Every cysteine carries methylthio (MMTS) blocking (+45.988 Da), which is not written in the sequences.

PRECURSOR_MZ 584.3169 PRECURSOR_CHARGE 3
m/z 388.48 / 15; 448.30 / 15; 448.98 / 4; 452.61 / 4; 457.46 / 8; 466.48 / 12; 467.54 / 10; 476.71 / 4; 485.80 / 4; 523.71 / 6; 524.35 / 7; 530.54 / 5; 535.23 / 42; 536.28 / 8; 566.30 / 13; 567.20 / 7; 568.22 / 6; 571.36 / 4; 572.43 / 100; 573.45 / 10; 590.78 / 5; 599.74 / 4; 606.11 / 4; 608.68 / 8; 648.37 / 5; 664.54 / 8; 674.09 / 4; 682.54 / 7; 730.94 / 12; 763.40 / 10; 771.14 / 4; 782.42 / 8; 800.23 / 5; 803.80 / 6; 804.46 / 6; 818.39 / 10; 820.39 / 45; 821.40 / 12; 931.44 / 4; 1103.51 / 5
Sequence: GSSSSSIVLLGDIFNVR - confident
Modifications: none | Formula: C76H127N21O26 | Mass error: +1.6 ppm | Matched intensity: 40% | Cleavages seen: 8 of 16 | Protein's organism: Bemisia tabaci | Peptide ends: one end was not made by the enzyme
Marked peaks: y4 535.23; y5 648.37; y6 763.40; y7 820.39; y9^2 523.71; b7 606.11; b9 818.39; b10 931.44; b10^2 466.48; b12 1103.51; b13^2 608.68; b14^2 682.54; b11-H2O^2 485.80; y4 iso1 536.28; y7 iso1 821.40

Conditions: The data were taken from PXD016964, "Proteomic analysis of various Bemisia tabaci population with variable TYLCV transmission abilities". The sample comes from Bemisia tabaci. Conditions of this sample: material: whole adult insects; medium: cotton seedlings. Digested with trypsin. Instrument: LTQ Orbitrap Velos. Expect fragment mass errors of up to 0.5 m/z.